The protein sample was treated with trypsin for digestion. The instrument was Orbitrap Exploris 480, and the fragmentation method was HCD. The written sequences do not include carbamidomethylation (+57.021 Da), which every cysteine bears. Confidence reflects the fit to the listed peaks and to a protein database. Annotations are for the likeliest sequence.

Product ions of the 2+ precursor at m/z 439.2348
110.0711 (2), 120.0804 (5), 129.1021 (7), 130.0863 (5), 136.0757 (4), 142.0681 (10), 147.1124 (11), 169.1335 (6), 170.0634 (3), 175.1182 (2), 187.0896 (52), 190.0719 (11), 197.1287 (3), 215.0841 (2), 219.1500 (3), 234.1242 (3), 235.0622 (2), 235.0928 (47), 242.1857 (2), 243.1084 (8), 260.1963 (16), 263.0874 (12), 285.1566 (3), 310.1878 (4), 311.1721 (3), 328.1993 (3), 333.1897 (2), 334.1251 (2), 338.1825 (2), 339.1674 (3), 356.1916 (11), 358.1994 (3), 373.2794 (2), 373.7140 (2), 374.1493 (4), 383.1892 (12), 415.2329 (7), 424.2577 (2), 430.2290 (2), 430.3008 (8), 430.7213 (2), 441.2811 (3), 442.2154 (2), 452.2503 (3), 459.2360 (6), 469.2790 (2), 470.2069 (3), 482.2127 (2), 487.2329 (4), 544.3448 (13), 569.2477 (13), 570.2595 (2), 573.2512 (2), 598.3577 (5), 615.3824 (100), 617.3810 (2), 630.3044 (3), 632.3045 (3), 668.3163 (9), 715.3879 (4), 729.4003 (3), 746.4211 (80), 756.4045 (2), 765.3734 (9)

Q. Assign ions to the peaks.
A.
147.11	y1 +K
260.20	y2 +L
373.28	y3 +I
430.30	y4 +G
544.34	y5 +N
615.38	y6 +A
746.42	y7 +M
373.71	y7^2
263.09	b2 +MM
334.13	b3 +A
129.10	y1-H2O
130.09	y1-NH3
242.19	y2-H2O
598.36	y6-NH3
729.40	y7-NH3
235.09	a2
430.23	p-H2O^2
430.72	p-NH3^2
243.11	internal ANG
285.16	internal NGI
356.19	internal ANGI
374.15	internal MANG

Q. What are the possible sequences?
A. MMANGILK [99%]